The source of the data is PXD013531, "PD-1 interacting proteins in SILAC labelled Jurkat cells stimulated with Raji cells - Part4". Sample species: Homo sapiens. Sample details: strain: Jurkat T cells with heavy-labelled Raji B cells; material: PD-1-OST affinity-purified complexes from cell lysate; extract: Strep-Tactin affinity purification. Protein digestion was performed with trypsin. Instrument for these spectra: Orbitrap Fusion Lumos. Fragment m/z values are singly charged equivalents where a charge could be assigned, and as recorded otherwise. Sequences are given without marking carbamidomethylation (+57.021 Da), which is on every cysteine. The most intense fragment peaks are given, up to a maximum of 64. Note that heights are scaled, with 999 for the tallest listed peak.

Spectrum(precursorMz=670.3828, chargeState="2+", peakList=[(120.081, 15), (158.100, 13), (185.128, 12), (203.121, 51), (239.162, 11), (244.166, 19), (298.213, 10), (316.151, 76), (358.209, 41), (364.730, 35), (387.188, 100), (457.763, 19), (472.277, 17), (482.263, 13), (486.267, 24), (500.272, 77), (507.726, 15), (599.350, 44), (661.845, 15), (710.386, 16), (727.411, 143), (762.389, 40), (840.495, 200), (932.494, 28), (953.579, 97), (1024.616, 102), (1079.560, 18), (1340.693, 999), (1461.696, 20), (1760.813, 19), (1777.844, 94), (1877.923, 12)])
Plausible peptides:
#1 R[Label:13C(6)15N(4)]PR[Label:13C(6)15N(4)]VDPVLSDR[Label:13C(6)15N(4)] - about even, 45%
Observed mass: 1338.751 Da
Fragment ions:
* 185.128 = y1
* 316.151 = internal LSD
* 387.188 = y3
* 482.263 = y4-H2O
* 500.272 = y4
* 599.350 = y5
* 840.495 = b7
* 953.579 = b8